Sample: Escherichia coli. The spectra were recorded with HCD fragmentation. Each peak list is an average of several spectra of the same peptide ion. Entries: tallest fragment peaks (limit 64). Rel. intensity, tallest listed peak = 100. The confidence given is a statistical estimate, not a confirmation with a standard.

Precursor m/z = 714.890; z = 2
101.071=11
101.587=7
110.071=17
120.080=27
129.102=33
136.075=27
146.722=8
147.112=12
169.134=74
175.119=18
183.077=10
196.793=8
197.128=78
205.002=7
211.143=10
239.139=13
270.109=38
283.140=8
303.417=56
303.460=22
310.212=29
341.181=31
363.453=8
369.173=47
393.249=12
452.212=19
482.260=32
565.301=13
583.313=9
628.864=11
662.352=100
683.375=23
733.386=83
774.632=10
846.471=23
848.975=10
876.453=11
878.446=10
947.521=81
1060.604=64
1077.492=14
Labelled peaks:
m/z 147.112: y1
m/z 452.212: y3
m/z 565.301: y4
m/z 662.352: y5
m/z 733.386: y6
m/z 846.471: y7
m/z 947.521: y8
m/z 1060.604: y9
m/z 628.864: y11(2+)
m/z 270.109: b3
m/z 369.173: b4
m/z 482.260: b5
m/z 583.313: b6
m/z 129.102: y1-18
m/z 341.181: a4
m/z 169.134: internal PV-28
m/z 197.128: internal PV
m/z 211.143: internal PL
m/z 310.212: internal PVI
Interpretation: GDPVITIAPLSW[+31.9898]K
Certainty: 0.99
Alternatives: n/a
Mods: dioxidation on W12; Calculated mass: 1427.7660 Da; Intensity explained: 70%; Backbone bonds with an ion: 10 of 12; From protein: Protein YdgA (ydgA, P77804)